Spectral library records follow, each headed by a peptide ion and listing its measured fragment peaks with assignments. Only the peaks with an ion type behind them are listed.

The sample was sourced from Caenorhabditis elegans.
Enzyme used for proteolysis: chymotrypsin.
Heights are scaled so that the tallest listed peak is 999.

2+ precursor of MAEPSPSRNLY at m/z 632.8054
| 136.076 | 117 | "imm. Y"
| 157.097 | 120 | "internal-PS-CO"
| 173.092 | 34 | "internal-AE-CO"
| 175.090 | 399 | "a2"
| 182.081 | 84 | "y1"
| 185.092 | 111 | "internal-PS"
| 200.140 | 32 | "internal-NL-CO"
| 201.087 | 88 | "internal-AE"
| 203.085 | 393 | "b2"
| 228.135 | 28 | "internal-NL"
| 298.141 | 32 | "internal-AEP"
| 332.128 | 108 | "b3"
| 341.195 | 24 | "internal-PSR"
| 525.281 | 34 | "internal-PSPSR"
| 565.309 | 28 | "y4"
| 568.320 | 37 | "internal-PSRNL"
| 639.322 | 46 | "internal-PSPSRN"
| 652.342 | 54 | "y5"
| 732.367 | 51 | "y6-NH3"
| 749.394 | 704 | "y6"
| 836.427 | 235 | "y7"
| 915.465 | 44 | "y8-H2O"
| 933.479 | 999 | "y8"
| 1044.505 | 43 | "y9-H2O"
| 1062.521 | 70 | "y9"
| 1133.555 | 49 | "y10"
Posterior probability: 0.99

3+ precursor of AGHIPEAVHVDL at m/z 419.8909
| 132.102 | 82 | "y1"
| 247.129 | 28 | "y2"
| 248.114 | 105 | "b3-H2O"
| 266.125 | 999 | "b3"
| 298.140 | 60 | "internal-PEA"
| 308.172 | 345 | "internal-GHI"
| 351.214 | 130 | "a4"
| 352.162 | 175 | "internal-HVD"
| 379.209 | 261 | "b4"
| 397.208 | 36 | "internal-PEAV"
| 407.240 | 48 | "internal-AVHV"
| 437.214 | 30 | "internal-EAVH"
| 451.231 | 54 | "internal-VHVD"
| 456.739 | 22 | "b9++"
| 476.262 | 35 | "b5"
| 483.256 | 88 | "y4"
| 506.273 | 53 | "b10++"
| 534.267 | 89 | "internal-PEAVH"
| 582.326 | 26 | "y5"
| 605.303 | 22 | "b6"
| 676.343 | 28 | "b7"
| 775.410 | 37 | "b8"
Posterior probability: 0.99